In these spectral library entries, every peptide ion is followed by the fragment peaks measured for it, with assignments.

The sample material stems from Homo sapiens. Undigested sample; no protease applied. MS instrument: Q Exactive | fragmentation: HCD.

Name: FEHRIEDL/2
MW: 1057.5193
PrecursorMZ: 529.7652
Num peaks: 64
84.0813 100
86.0969 843 immonium L/I
89.0602 118
90.0553 102
102.0553 165 immonium E
103.0392 166
104.0709 176
110.0715 269 immonium H
120.0809 999 immonium F
122.0812 619
129.0910 116
129.1022 283
132.1019 308 y_1
133.0858 112
136.0756 201
147.1014 531
171.1013 254
173.0920 219
187.1076 141
189.1235 145
201.0872 211
201.1234 112
215.1389 233 int IE-CO
221.1381 162
229.1182 100 y_2-H2O
243.1334 204 int IE
247.1266 166 y_2
249.1231 601 a_2
265.1181 82
277.1174 245 b_2
326.1637 183
335.1705 124
361.6821 601
385.2085 82
391.7109 938 y_6^2
402.5507 188
406.7061 278 b_6^2
414.1756 88 b_3
421.2190 266
429.2385 92
435.2166 741
447.2281 153 y_7-H2O^2
456.2327 163 y_7^2
464.2190 609 b_7^2
470.7524 288
473.2235 254
484.7517 199
494.2540 116
512.2508 182
520.7675 87
570.2770 140 b_4
600.3864 93
602.3718 93
645.3559 233 y_5
651.3192 168
669.3408 139
722.3566 333
782.4141 737 y_6
812.4034 136 b_6
818.4353 312
857.4701 134
869.4253 640
911.4569 177 y_7
927.4286 124 b_7
Posterior probability: 0.99

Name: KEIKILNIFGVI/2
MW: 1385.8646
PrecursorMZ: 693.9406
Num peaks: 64
113.0598 129
120.0808 229 immonium F
129.0546 56
129.0911 76
129.1022 367
131.0702 394
132.1018 155 y_1
133.0858 41
147.1014 999
149.0806 307
157.0970 156
185.1170 78
187.0961 62
200.1390 138
203.1275 170
205.0960 40
205.1074 56
221.1380 103
223.1174 49
228.1339 187
231.1700 183 y_2
233.1643 41
240.1336 82 b_2-H2O
304.1650 121 int FGV
341.2176 82 int ILN
371.2285 193 b_3
435.2601 65 y_4
462.8160 120
476.8139 46 b_8^2
499.3243 99 b_4
505.3250 46
522.3157 98
527.8377 40
531.2921 45
536.3497 100
550.3463 53 b_9^2
554.8577 42
556.3481 68
564.8602 108
570.3453 61 b_10-NH3^2
571.8500 111
578.8577 161 b_10^2
594.3976 43 b_5-H2O
605.8818 71
612.4076 105 b_5
614.3941 241
619.8804 54 b_11-NH3^2
628.3917 114 b_11^2
725.4905 96 b_6
786.4863 40
839.5341 97 b_7
885.5561 63
915.5642 48
952.6187 209 b_8
967.0289 61
986.6029 44
995.6255 44
1028.6403 53
1043.6255 78
1099.6879 147 b_9
1139.6803 41 b_10-NH3
1142.6947 88
1156.7106 288 b_10
1255.7777 75 b_11
Posterior probability: 0.99

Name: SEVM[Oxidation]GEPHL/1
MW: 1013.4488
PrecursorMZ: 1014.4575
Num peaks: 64
72.0814 14 immonium V
86.0969 13 immonium L/I
89.0603 114
105.6001 16
105.6081 34
110.0718 13 immonium H
112.7105 30
112.7193 57
129.1021 15
133.0861 116
147.1017 43
166.0608 15
177.1124 47
207.1238 26
217.0820 14 b_2
219.0871 22
221.1380 14
235.1191 182
253.1294 21
269.1610 72 y_2
279.1464 20
291.1434 15
316.1503 16 b_3
334.1056 26 int M[Oxidation]GE
348.2033 67 y_3-H2O
366.2137 999 y_3
371.2278 112
433.1756 14 int EVM[Oxidation]G
458.2844 79
458.7851 36
463.1857 24 b_4
477.2461 14 y_4-H2O
495.2578 22 y_4
521.2635 21
536.3529 14
544.8547 18
552.2784 92 y_5
585.2484 39 b_6-CH4SO
586.7874 14
588.2978 53
588.7997 17
593.2879 19
593.8051 27
594.3131 23
608.2999 13
621.2535 13 a_6
631.2380 21 b_6-H2O
635.3162 33 y_6-CH4SO
649.2499 65 b_6
699.3107 53 y_6
734.3806 26 y_7-CH4SO
798.3826 64 y_7
819.3629 56 b_8-CH4SO
837.3716 18
855.3632 24 a_8
883.3605 94 b_8
901.3632 34
904.4564 14
916.5065 23
923.4351 14
932.4480 43
950.4584 836 precursor-CH4SO
968.4518 19
996.4456 91 precursor-H2O
Posterior probability: 0.99

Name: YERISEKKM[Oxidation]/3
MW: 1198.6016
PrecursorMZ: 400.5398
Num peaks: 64
84.0451 88 immonium E-H2O
84.0814 258 immonium K-NH3
86.0970 539 immonium L/I
89.0602 63
90.9677 75
102.0553 121 immonium E
104.0709 102
110.0716 177
116.0706 68
118.0866 153
122.0813 74
129.1025 444
132.1022 170
133.0861 82
136.0758 999 immonium Y
147.0443 126
166.0535 206 y_1
169.0975 75
265.1185 78 a_2
267.6560 94
271.1538 90
321.1725 93
327.1612 74
330.9224 73
346.9559 176
348.4941 66
348.9348 415
364.9660 634
366.9456 783
368.9239 287
373.5327 73
373.8566 69
374.2314 86
374.5157 129
379.2079 216 precursor-CH4SO^3
379.9039 69
380.1910 281
382.9767 341
394.5363 62 precursor-H2O^3
394.8657 153 precursor-NH3^3
395.1949 101
395.5363 67
418.9953 97
422.2453 67 y_3
436.2542 141
445.2612 129
449.2128 59 b_3
454.2558 203 y_7^2
486.7766 181 y_8-CH4SO^2
490.2409 58
500.7691 70
504.2382 144
509.7737 211 y_8-H2O^2
518.2752 57
518.7766 646 y_8^2
522.2395 112
526.7896 58
532.2625 70
536.2354 317
536.7859 215
541.2661 193
584.4130 95
638.3146 65 y_5
743.4032 56
Posterior probability: 0.99